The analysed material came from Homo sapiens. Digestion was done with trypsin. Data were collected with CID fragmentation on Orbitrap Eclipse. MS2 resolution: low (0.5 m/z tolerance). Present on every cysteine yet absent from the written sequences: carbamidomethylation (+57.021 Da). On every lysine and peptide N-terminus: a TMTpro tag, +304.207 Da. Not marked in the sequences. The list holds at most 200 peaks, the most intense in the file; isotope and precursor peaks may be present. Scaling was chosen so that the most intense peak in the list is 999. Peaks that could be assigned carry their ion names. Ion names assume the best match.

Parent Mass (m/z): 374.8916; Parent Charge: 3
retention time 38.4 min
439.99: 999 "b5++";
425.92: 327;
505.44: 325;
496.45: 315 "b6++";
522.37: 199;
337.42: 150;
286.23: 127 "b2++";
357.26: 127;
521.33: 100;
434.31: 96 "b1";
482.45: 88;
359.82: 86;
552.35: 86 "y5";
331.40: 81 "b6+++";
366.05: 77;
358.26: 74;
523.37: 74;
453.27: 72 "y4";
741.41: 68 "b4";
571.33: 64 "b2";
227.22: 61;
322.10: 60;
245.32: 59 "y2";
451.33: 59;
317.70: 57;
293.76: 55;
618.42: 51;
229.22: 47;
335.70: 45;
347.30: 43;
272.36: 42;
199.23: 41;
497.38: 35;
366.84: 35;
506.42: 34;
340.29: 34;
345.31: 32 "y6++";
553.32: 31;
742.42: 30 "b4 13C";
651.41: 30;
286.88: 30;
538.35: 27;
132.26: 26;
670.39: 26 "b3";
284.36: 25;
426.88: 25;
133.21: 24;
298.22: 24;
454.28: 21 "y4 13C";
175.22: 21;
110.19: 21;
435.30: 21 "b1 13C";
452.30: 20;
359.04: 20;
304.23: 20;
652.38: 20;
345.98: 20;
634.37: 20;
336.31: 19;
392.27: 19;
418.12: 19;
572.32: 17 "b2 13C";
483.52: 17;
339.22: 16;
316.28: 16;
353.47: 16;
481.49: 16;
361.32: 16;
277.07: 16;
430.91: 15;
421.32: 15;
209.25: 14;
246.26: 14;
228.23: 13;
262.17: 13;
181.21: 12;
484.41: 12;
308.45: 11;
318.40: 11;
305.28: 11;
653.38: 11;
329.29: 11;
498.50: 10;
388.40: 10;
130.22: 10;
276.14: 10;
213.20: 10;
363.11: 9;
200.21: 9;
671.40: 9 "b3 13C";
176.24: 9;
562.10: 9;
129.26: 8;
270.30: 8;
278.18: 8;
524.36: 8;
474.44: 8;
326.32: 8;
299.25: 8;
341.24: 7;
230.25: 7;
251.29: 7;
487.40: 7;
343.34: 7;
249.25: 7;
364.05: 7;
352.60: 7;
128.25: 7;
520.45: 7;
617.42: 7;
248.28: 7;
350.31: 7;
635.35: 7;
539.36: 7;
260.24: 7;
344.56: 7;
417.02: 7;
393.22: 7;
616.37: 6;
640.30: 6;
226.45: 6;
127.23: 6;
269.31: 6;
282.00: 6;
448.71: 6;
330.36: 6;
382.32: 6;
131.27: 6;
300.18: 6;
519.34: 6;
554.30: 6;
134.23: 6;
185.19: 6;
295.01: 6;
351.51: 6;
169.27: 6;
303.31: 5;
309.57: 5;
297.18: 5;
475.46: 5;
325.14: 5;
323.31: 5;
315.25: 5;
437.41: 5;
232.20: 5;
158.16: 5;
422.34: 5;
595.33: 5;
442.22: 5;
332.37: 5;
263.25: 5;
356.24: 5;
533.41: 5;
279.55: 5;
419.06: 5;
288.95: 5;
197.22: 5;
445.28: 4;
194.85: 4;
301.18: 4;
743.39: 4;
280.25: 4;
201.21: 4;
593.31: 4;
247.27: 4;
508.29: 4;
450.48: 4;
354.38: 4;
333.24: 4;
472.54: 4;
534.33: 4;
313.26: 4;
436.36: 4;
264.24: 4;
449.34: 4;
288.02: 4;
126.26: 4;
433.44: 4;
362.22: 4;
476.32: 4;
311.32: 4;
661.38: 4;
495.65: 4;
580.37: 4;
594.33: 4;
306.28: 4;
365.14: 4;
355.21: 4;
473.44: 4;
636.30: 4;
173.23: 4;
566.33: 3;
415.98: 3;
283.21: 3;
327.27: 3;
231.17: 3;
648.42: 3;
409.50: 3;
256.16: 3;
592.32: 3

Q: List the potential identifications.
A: EHVAHLL
Estimated probability: 0.99

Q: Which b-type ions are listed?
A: b1, b2, b3, b4, b5 and b6.